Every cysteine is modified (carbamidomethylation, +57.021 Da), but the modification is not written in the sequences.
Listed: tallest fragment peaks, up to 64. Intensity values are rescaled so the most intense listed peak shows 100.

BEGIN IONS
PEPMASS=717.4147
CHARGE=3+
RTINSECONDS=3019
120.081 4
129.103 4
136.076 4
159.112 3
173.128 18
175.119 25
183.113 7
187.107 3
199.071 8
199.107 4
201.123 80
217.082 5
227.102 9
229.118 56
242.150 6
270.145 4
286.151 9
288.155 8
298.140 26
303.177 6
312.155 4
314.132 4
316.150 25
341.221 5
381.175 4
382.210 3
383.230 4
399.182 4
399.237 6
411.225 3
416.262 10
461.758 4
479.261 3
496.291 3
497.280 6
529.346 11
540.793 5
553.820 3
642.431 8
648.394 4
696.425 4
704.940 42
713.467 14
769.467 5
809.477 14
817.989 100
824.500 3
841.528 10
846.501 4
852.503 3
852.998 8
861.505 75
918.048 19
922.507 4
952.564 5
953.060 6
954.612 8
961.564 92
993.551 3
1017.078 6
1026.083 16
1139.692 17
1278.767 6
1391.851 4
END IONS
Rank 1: VESLSPELRGQLQALLLQR - almost certain, 99%
Chemical formula: C94H164N28O29
Monoisotopic mass: 2149.2219 Da
Mass error: +0.2 ppm
Explained intensity: 88%
Backbone bonds with an ion: 17 of 18
Order taken from the database: G10-Q11
Ions assigned: y(1) (175.119), internal-ES-H2O (199.071), internal-PE-CO (199.107), a(2) (201.123), internal-ES (217.082), internal-PE (227.102), b(2) (229.118), internal-QL (242.150), y(2)-NH3 (286.151), a(3) (288.155), b(3)-H2O (298.140), y(2) (303.177), internal-SPE (314.132), b(3) (316.150), y(3)-NH3 (399.237), b(4)-H2O (411.225), y(3) (416.262), internal-PELR (496.291), y(4) (529.346), y(5) (642.431), y(11)++ (648.394), y(12)-NH3++ (696.425), y(12)++ (704.940), y(6) (713.467), y(13)++ (769.467), y(14)-NH3++ (809.477), y(14)++ (817.989), y(7)-NH3 (824.500), y(7) (841.528), y(15)-H2O++ (852.503), y(15)-NH3++ (852.998), y(15)++ (861.505), y(16)++ (918.048), y(17)-H2O++ (952.564), y(17)-H2O++ isotope (953.060), y(8) (954.612), y(17)++ (961.564), y(18)-H2O++ (1017.078), y(18)++ (1026.083), y(10) (1139.692), y(11)-NH3 (1278.767), y(12)-NH3 (1391.851)

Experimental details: Conditions of this sample: run type: standard. Frag. method: HCD. These are synthetic peptides, not a digest.